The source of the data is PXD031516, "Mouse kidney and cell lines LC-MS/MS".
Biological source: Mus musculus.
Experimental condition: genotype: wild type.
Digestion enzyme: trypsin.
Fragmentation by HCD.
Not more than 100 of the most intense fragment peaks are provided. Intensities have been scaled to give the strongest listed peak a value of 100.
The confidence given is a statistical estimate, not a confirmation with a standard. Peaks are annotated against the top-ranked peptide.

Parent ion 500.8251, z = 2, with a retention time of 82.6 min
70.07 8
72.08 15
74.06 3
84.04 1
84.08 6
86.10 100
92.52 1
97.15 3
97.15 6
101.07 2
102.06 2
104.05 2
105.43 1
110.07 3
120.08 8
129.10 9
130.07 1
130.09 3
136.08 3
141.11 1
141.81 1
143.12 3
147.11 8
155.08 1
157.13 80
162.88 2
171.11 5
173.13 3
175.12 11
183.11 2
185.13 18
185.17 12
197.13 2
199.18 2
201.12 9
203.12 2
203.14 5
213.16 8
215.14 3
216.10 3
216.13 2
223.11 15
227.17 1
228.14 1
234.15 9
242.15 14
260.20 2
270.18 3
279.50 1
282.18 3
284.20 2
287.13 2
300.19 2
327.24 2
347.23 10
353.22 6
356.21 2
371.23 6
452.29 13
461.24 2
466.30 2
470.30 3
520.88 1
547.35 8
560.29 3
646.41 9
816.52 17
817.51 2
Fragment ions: imm(L/I) at 86.10 | a_2 at 157.13 | b_2 at 185.13 | y_8 at 816.52 | imm(V) at 72.08 | b_3 at 242.15 | int LV-CO at 185.17 | y_3 at 347.23 | y_2 at 234.15 | y_1-H2O at 129.10 | int VT at 201.12 | y_6 at 646.41 | y_5 at 547.35 | y_1 at 147.11 | int LV at 213.16 | imm(K-NH3) at 84.08 | int GLVT at 371.23 | int IG at 171.11 | y_1-NH3 at 130.09 | int VT-CO at 173.13 | int IG-CO at 143.12 | int GLV at 270.18 | imm(T) at 74.06 | int VTV-H2O at 282.18 | int VT-H2O at 183.11 | int VTV at 300.19 | int IGL at 284.20 | y_2-H2O at 216.13
Leading candidate: AIGLVTVISK [99%]
Modified residues: none
Share of listed intensity explained: 73%
Cleavages seen: 7 of 9
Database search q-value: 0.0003
Protein's organism: Mus musculus
Precursor neutral mass: 999.636 Da